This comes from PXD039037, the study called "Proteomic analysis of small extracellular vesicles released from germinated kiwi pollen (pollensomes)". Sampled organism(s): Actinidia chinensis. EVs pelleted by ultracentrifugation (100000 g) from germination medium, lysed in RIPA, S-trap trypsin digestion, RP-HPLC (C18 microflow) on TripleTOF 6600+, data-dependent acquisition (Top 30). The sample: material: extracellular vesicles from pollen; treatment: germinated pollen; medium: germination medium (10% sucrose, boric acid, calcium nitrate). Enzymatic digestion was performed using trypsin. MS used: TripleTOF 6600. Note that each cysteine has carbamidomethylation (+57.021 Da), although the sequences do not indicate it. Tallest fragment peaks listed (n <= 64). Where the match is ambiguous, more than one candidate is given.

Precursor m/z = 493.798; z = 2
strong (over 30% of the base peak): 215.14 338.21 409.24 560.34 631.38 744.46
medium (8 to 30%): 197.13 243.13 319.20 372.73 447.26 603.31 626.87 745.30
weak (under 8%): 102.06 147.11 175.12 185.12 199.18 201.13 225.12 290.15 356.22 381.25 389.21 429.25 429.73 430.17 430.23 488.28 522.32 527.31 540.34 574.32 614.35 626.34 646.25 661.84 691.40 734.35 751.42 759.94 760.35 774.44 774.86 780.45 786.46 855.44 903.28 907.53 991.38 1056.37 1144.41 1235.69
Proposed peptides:
1. EILALQTAK (99%)
Elemental formula: C44H79N11O14
Calculated monoisotopic mass: 985.5808 Da
Matched intensity: 74%
Cleavages seen: 5 of 8
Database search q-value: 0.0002
Measured neutral mass: 985.581 Da
Peaks accounted for: 319.20 = y3 | 447.26 = y4 | 560.34 = y5 | 631.38 = y6 | 744.46 = y7 | 372.73 = y7^2 | 243.13 = b2 | 356.22 = b3 | 540.34 = b5 | 201.13 = y2-NH3 | 429.25 = y4-H2O | 430.23 = y4-NH3 | 614.35 = y6-NH3 | 225.12 = b2-H2O | 338.21 = b3-H2O | 409.24 = b4-H2O | 522.32 = b5-H2O | 215.14 = a2